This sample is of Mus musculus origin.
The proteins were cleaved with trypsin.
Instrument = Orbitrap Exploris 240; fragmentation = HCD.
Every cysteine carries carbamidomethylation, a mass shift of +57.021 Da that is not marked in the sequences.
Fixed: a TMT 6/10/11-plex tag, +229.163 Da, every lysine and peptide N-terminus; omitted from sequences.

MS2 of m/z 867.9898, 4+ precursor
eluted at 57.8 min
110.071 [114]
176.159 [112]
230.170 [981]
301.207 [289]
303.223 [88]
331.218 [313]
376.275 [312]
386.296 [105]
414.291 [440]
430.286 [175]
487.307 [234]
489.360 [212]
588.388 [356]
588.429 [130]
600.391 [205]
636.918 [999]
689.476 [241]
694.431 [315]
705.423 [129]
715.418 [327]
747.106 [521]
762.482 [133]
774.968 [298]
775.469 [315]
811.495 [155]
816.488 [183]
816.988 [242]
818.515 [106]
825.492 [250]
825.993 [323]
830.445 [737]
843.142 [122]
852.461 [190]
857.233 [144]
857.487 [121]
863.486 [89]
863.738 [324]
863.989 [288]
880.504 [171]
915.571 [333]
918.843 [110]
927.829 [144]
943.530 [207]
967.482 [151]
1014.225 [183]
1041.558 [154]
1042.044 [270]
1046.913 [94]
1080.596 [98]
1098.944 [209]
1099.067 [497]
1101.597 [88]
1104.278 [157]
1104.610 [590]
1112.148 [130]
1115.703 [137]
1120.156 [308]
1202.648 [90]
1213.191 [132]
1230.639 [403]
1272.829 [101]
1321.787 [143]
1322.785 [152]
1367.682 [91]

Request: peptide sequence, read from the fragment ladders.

For the precursor at m/z 867.9898 in charge state 4+, the neutral mass is 3467.930 Da.

y ladder from the C-terminus, baseline water + proton = 19.018:
y1 376.275: +357.257 = K(+229.16)
y2 489.360: +113.085 = L/I
y3 588.429: +99.069 = V
y4 689.476: +101.047 = T
y5 818.515: +129.039 = E
y6 915.571: +97.056 = P
y7 1272.829: +357.258 = K(+229.16)
Subtract the last y ion from the whole peptide (MH+): 2196.11 = a gap, left open

For the b series, read from the N-terminus and start from a proton (1.007):
b1 331.218: +330.211 = T with the terminal +229.16
b2 430.286: +99.068 = V
b3 487.307: +57.021 = G
b4 600.391: +113.084 = L/I
b5 715.418: +115.027 = D
b6 830.445: +115.027 = D
b7 943.530: +113.085 = L/I
b9 1101.597: +158.067 = a gap, perhaps A + S, or G + T
b10 1230.639: +129.042 = E

The complement of y 1272.829 lies 966.48 from b 1230.639: a gap, left open

Putting the steps together: TVGLDDL[158.067]E[966.48]KPETVLK. This is not a full sequence. I and L are not distinguished.

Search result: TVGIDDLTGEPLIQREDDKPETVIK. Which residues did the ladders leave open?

TG weighs 158.069, for the gap of 158.067.
PLIQREDD weighs 966.477, for the gap of 966.48.
Its calculated mass is 3467.933 Da, and the precursor gives 3467.930.

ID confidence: very strong, 99%
Fragment annotation:
- 230.170: intact tag
- 303.223: a1
- 331.218: b1
- 376.275: y1
- 430.286: b2
- 487.307: b3
- 489.360: y2
- 588.429: y3
- 600.391: b4
- 636.918: y7^2
- 689.476: y4
- 694.431: y8^2
- 715.418: b5
- 747.106: y15^3
- 818.515: y5
- 830.445: b6
- 863.486: parent-H2O^4
- 863.738: parent-NH3^4
- 863.989: parent-NH3^4 13C
- 880.504: y19^3
- 915.571: y6
- 918.843: y20^3
- 943.530: b7
- 1041.558: b17^2
- 1046.913: y24^3
- 1099.067: b18^2
- 1101.597: b9
- 1120.156: y15^2
- 1202.648: a10
- 1213.191: y17^2
- 1230.639: b10
- 1272.829: y7